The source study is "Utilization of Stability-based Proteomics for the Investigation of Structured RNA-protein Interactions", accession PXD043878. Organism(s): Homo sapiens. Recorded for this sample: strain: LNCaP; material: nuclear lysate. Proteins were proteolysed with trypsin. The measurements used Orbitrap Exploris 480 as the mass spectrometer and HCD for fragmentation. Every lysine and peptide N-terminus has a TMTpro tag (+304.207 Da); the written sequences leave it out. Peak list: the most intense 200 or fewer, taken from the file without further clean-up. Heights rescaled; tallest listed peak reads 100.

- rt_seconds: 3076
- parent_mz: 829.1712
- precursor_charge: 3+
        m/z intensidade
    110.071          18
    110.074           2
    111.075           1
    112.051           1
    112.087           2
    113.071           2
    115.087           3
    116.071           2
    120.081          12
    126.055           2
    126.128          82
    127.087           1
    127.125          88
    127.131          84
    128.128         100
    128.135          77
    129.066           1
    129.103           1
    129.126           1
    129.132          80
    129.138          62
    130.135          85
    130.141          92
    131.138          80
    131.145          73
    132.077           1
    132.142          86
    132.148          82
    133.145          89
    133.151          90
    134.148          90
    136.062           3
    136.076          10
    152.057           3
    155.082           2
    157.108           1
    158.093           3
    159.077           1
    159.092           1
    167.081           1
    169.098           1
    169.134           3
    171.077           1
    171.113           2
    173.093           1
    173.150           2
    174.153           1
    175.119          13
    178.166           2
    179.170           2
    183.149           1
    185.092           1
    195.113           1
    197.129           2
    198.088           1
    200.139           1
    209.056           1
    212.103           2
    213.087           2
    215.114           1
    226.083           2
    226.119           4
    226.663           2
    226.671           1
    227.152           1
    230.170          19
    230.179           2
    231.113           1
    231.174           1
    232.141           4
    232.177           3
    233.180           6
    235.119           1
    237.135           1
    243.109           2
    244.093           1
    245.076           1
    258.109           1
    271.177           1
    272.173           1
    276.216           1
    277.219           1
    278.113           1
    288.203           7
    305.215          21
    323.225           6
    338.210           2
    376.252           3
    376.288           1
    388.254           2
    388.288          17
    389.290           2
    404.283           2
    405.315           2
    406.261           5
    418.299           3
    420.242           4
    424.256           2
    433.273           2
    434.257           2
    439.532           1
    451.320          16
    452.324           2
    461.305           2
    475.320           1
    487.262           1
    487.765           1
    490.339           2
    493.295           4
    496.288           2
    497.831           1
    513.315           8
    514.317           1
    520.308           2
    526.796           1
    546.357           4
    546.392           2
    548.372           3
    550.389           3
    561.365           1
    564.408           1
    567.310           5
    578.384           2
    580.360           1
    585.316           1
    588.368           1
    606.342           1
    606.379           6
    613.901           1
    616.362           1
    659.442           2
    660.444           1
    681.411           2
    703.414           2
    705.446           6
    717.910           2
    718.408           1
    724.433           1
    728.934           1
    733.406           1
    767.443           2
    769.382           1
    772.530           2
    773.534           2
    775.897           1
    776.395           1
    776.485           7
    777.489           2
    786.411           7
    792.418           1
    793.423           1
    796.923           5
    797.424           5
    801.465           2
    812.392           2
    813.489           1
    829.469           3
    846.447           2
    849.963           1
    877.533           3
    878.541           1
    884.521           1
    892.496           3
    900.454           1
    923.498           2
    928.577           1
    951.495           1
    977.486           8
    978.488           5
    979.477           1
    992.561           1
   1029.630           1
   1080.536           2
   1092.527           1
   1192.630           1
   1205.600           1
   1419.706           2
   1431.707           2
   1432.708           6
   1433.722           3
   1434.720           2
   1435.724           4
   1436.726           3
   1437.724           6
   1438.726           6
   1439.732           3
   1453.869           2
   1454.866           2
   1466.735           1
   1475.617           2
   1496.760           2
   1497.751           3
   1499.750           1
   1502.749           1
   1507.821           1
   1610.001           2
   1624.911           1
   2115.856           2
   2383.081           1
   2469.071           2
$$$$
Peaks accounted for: 451.320 y1 +K, 580.360 y2 +E, 681.411 y3 +T, 613.901 y5^2 +KL, 406.261 b1 +T, 493.295 b2 +S, 606.379 b3 +L, 705.446 b4 +V, 776.485 b5 +A, 877.533 b6 +T, 588.368 b3-H2O, 578.384 a3, 305.215 tag ion, 126.128 tag reporter, 127.125 tag reporter, 127.131 tag reporter, 128.128 tag reporter, 128.135 tag reporter, 129.126 tag reporter, 129.132 tag reporter, 129.138 tag reporter, 130.135 tag reporter, 130.141 tag reporter, 131.138 tag reporter, 131.145 tag reporter, 132.142 tag reporter, 132.148 tag reporter, 133.145 tag reporter, 133.151 tag reporter, 134.148 tag reporter, 452.324 y1 13C, 777.489 b5 13C, 878.541 b6 13C
Putative peptide: TSLVATPGIDKLTEK, probable, 90%
Modified residues: only the fixed ones
Matched intensity: 77%
Backbone bonds with an ion: 10 of 14
Taxon: Homo sapiens
Neutral mass: 2484.492 Da